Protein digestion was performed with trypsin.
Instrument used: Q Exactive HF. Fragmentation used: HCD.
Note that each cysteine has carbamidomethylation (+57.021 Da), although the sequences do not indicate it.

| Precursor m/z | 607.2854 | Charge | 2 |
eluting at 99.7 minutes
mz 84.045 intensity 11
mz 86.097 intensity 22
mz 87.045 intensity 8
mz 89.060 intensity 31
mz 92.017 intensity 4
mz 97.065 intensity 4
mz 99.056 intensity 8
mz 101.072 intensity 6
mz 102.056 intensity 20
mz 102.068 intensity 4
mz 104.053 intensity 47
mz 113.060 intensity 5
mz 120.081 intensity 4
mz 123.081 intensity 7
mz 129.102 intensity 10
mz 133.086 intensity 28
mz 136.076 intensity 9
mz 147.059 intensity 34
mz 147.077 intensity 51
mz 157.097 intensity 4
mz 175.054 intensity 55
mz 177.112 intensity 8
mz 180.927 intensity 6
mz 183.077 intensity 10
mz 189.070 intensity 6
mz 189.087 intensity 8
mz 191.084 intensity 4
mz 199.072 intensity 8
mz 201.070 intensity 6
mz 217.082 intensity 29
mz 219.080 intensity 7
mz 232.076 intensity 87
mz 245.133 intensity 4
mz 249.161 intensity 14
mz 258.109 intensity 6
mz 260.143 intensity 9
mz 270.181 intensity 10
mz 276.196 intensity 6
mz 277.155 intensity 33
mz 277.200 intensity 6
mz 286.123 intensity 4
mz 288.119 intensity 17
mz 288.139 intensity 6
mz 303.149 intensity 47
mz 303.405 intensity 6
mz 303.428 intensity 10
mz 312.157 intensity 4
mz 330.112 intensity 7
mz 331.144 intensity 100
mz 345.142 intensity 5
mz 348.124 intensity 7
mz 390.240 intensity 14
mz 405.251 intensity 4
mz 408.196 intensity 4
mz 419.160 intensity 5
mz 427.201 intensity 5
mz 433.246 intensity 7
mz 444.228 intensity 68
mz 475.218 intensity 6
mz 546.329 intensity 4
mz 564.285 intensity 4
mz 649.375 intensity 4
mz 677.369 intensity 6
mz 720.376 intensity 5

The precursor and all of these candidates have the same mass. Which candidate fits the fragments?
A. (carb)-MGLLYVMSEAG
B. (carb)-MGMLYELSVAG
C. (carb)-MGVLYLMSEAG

C, sequence (carb)-MGVLYLMSEAG. For the b and y ions, the match counts are 4 for A, 3 for B and 6 for C.

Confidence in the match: strong, 90%
Annotation: y2 147.08, b1 175.05, b2 232.08, b3 331.14, b4 444.23, b6 720.38, y3-H2O 258.11, y4-H2O 345.14, a1 147.06, a3 303.15, int. GV-CO 129.10, int. GV 157.10, int. SE-CO 189.09, int. MS-CO 191.08, int. SE-H2O 199.07, int. MS-H2O 201.07, int. SE 217.08, int. MS 219.08, int. LM 245.13, int. LY-CO 249.16, int. GVL 270.18, int. LY 277.16, int. SEA 288.12, int. MSE-H2O 330.11, int. MSE 348.12, int. LYL 390.24, int. YLM 408.20, int. MSEA 419.16, int. GVLY 433.25, imm. E-H2O 84.05, imm. L/I 86.10, imm. E 102.06, imm. M 104.05, imm. Y 136.08